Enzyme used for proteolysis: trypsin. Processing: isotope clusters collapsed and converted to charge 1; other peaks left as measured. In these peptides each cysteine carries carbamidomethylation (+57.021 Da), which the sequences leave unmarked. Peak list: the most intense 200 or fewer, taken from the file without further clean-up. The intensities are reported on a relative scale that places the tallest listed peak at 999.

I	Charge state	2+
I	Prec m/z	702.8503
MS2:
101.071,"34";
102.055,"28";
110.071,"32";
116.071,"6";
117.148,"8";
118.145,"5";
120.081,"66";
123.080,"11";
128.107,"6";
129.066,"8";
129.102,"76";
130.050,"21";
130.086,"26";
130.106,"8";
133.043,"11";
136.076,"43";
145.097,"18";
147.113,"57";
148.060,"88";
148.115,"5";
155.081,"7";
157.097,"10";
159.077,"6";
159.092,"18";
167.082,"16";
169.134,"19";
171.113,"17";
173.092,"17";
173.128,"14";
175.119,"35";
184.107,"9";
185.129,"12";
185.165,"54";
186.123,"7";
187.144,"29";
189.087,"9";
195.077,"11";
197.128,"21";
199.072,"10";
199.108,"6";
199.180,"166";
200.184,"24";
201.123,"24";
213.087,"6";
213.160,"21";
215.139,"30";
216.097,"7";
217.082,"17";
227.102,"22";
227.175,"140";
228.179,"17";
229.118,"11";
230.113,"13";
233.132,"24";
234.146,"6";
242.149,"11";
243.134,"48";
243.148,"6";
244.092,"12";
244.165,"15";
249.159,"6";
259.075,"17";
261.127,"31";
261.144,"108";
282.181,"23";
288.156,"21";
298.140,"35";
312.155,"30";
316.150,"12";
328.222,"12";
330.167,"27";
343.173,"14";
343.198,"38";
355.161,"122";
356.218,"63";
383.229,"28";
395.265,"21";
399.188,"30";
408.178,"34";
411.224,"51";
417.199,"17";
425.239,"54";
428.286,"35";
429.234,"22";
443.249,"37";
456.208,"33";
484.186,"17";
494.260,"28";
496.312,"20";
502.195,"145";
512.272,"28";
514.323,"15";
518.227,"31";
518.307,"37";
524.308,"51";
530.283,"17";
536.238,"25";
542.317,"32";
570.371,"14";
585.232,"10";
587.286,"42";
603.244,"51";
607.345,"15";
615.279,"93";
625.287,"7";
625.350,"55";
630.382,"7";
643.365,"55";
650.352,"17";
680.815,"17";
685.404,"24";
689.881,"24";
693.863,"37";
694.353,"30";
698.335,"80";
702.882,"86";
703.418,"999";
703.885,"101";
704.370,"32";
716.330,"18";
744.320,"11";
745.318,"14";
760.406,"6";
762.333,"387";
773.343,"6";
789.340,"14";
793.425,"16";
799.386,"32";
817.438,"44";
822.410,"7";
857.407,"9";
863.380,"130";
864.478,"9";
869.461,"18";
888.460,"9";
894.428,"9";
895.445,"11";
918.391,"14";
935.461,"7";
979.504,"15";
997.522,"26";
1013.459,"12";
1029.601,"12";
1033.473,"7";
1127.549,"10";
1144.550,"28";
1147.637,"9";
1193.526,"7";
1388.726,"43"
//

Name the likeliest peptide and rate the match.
{"ILESVTPEQM[Oxidation]LE": "99%"}

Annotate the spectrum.
148.060 y1
261.144 y2
408.178 y3
536.238 y4
762.333 y6
863.380 y7
227.175 b2
356.218 b3
443.249 b4
542.317 b5
643.365 b6
869.461 b8
997.522 b9
1144.550 b10
130.050 y1-H2O
243.134 y2-H2O
518.227 y4-H2O
698.335 y6-CH4SO
744.320 y6-H2O
799.386 y7-CH4SO
425.239 b4-H2O
524.308 b5-H2O
625.350 b6-H2O
979.504 b9-H2O
199.180 a2
328.222 a3
514.323 a5
171.113 internal TP-CO
173.128 internal VT-CO
189.087 internal ES-CO
199.072 internal ES-H2O
199.108 internal TP
201.123 internal VT
217.082 internal ES
227.102 internal PE
233.132 internal M[Oxidation]L-CO
261.127 internal M[Oxidation]L
288.156 internal SVT
298.140 internal ESV-H2O
312.155 internal LES-H2O
316.150 internal ESV
330.167 internal LES
355.161 internal PEQ
417.199 internal ESVT
429.234 internal LESV
456.208 internal TPEQ
502.195 internal PEQM[Oxidation]
615.279 internal PEQM[Oxidation]L
101.071 Imm-Q
102.055 Imm-E
200.184 a2 M+1
228.179 b2 M+1

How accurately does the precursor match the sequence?
Compared with the calculated m/z (702.8500), the error amounts to +0.5 ppm.

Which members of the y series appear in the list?
y1, y2, y3, y4, y6 and y7.

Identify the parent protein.
UBP1-associated protein 2C-like (LOC104212589, A0A1U7UVX8, Nicotiana sylvestris), residues 32 to 43 (not unique: other genes encoding it, 1).